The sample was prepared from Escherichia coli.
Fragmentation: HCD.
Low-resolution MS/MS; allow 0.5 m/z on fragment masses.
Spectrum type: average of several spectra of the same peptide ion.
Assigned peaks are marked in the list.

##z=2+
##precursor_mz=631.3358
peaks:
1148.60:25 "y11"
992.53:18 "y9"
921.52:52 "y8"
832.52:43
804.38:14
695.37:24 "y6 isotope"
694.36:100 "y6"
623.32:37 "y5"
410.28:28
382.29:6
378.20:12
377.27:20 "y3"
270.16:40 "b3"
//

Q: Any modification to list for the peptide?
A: No, none.

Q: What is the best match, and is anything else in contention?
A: LVGANIAMDMVK
How sure: 0.99
Next best: none in contention

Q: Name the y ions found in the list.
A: y3, y5, y6, y8, y9 and y11.

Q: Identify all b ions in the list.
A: b3.

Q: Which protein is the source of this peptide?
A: 5,10-methylenetetrahydrofolate reductase (metF, P0AEZ1), residues 251 to 262.

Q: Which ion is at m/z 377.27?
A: The m/z 377.27 peak is y3, meaning the last 3 residues (MVK), charge 1+.